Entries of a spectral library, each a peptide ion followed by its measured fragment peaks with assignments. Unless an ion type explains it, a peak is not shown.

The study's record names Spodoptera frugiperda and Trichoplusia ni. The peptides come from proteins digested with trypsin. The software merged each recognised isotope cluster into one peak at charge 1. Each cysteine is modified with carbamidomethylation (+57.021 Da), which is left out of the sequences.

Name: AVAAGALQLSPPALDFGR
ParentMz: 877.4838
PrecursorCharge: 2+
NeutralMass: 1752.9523
m_z: [120.0811,143.1178,171.1131,173.1286,175.1193,200.1026,201.1239,242.1500,271.1397,313.1864,370.2095,379.2077,441.2477,775.4092,872.4651,959.4946,1072.5815,1200.6400,1313.7148,1441.7863]
abundance: [42,14,19,10,34,12,12,40,20,17,16,50,16,11,100,79,42,36,22,14]
label: ["imm. F","a2","b2","int(LS-CO)","y1","int(AAG)","int(LS)","b3","int(AAGA)","b4","b5","y3","b6","y7","y8","y9","y10","y11","y12","y14"]
How sure: 99%

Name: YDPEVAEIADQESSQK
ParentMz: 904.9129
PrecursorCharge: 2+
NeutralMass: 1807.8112
m_z: [129.1026,130.0866,136.0759,147.1130,326.1712,342.1290,362.2042,397.2088,449.2368,505.1935,526.2540,578.2805,604.2606,689.3094,706.3391,821.3641,892.4000,1005.4838,1134.5272,1205.5651,1304.6371]
abundance: [35,21,32,38,99,39,22,32,39,18,32,18,19,19,31,40,87,59,45,100,40]
label: ["y1-H2O","y1-NH3","imm. Y","y1","int(PEV)","int(DPE)","y3","int(PEVA)","y4","b4","int(PEVAE)","y5","b5","y6-NH3","y6","y7","y8","y9","y10","y11","y12"]
How sure: 99%

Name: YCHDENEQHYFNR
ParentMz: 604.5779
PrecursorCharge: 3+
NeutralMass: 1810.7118
m_z: [110.0714,136.0756,175.1188,253.0943,272.1335,289.1613,298.0966,301.1289,436.2296,599.2930,736.3531,753.2766,847.3879,864.4064,975.4461,1218.5208,1236.5377,1351.5647,1471.5981,1488.6237,1631.6335,1648.6510]
abundance: [100,68,18,24,8,7,9,5,24,43,38,6,11,8,5,7,7,13,5,20,6,5]
label: ["imm. H","imm. Y","y1","int(HD)","y2-NH3","y2","int(CH)","int(HY)","y3","y4","y5","b11-H2O++","y6-NH3","y6","y7-H2O","y9-H2O","y9","y10","y11-NH3","y11","y12-NH3","y12"]
How sure: 99%

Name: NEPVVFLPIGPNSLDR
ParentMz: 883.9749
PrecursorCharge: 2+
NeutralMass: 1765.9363
m_z: [120.0811,169.1337,175.1191,183.1494,197.1286,211.1441,216.0981,226.0826,244.0929,296.1969,341.1460,440.2131,443.2660,539.2841,686.3516,701.3605,758.3807,951.4933,968.5163,1081.6017,1228.6689,1327.7382,1523.8591]
abundance: [10,23,19,5,32,13,9,5,15,27,11,6,13,6,6,5,10,5,100,21,41,21,8]
label: ["imm. F","int(PV-CO)","y1","int(LP-CO)","int(PV)","int(LP)","a2","b2-H2O","b2","int(PVV)","b3","b4","int(PVVF)","b5","b6","y6","y7","y9-NH3","y9","y10","y11","y12","y14"]
How sure: 99%

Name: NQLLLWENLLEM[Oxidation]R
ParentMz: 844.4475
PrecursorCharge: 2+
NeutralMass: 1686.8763
m_z: [175.1189,226.0820,227.1748,243.1088,258.1564,322.1554,339.1659,356.1925,452.2517,469.2765,727.4091,791.4072,856.4507,920.4505,1042.5316,1106.5286,1155.6161,1219.6130,1268.6996,1332.6940,1381.7799]
abundance: [18,28,7,100,11,8,14,84,6,14,14,7,22,11,67,22,60,17,34,7,16]
label: ["y1","b2-NH3","int(LL)","b2","y2-CH4SO","y2","b3-NH3","b3","b4-NH3","b4","y6-CH4SO","y6","y7-CH4SO","y7","y8-CH4SO","y8","y9-CH4SO","y9","y10-CH4SO","y10","y11-CH4SO"]
How sure: 99%